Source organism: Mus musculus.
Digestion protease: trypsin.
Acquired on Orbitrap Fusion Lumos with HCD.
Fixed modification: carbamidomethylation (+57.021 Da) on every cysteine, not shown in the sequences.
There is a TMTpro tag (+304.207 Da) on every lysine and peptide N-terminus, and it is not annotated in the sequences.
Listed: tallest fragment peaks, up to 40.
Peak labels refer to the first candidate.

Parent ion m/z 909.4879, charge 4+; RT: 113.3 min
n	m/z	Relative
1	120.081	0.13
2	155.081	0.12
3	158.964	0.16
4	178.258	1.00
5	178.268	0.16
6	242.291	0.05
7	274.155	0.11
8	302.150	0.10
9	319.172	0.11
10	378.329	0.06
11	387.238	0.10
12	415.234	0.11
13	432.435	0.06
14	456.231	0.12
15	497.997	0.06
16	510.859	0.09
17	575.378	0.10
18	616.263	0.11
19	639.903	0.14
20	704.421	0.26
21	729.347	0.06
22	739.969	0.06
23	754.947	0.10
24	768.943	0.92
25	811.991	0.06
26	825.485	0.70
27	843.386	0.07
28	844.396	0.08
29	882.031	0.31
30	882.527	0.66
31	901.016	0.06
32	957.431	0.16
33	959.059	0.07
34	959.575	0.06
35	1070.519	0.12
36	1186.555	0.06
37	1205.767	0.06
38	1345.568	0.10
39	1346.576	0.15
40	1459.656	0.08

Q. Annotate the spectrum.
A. 120.081 imm F, 155.081 internal PG, 302.150 y3-NH3, 319.172 y3, 415.234 internal LPGF, 456.231 y4, 510.859 b4++, 575.378 b5++, 616.263 y5, 639.903 b6++, 704.421 b7++, 729.347 y6, 768.943 b8++, 825.485 b9++, 843.386 y7, 882.031 b10++, 882.527 b10++ iso1, 957.431 y8, 959.059 b12++, 1070.519 y9, 1345.568 y11, 1346.576 y11 iso1

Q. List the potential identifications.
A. LKGIEEEEILPGFILCDLNNLCHSGR
Confidence in the match: near certain